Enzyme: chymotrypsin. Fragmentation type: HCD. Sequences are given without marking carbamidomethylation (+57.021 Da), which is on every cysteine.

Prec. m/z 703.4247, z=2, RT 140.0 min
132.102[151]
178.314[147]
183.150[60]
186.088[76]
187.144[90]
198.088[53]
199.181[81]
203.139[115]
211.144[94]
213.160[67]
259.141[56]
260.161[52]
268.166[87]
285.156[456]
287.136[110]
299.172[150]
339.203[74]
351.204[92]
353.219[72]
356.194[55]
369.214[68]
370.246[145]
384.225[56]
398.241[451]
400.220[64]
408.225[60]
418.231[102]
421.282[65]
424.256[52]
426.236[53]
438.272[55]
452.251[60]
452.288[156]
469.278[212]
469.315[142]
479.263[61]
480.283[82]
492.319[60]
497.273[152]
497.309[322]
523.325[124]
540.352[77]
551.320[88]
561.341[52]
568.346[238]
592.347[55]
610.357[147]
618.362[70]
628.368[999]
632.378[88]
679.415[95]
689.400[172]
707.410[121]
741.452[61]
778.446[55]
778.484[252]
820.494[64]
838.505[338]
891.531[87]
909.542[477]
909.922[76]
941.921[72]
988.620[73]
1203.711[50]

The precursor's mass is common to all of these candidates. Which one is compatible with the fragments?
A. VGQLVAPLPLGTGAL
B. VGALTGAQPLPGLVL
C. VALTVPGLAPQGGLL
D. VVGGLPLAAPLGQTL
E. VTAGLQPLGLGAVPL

Choice A (VGQLVAPLPLGTGAL). Per candidate, the matched b and y ions number 15 for A, 1 for B, 1 for C, 6 for D and 1 for E.

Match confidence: very strong, 99%
Fragment assignments: 132.10 [y1+]; 203.14 [y2+]; 260.16 [y3+]; 418.23 [y5+]; 628.37 [y7+]; 741.45 [y8+]; 838.51 [y9+]; 909.54 [y10+]; 285.16 [b3+]; 398.24 [b4+]; 497.31 [b5+]; 568.35 [b6+]; 778.48 [b8+]; 988.62 [b10+]; 1203.71 [b13+]; 400.22 [y5-H2O+]; 610.36 [y7-H2O+]; 820.49 [y9-H2O+]; 891.53 [y10-H2O+]; 480.28 [b5-NH3+]; 551.32 [b6-NH3+]; 370.25 [a4+]; 469.32 [a5+]; 540.35 [a6+]; 183.15 [internal PL-CO]; 186.09 [internal GQ]; 211.14 [internal PL]; 213.16 [internal LV]; 268.17 [internal VAP]; 287.14 [internal GTGA]; 299.17 [internal GQL]; 369.21 [internal PLGT]; 421.28 [internal PLPL]; 426.24 [internal PLGTG]; 497.27 [internal PLGTGA]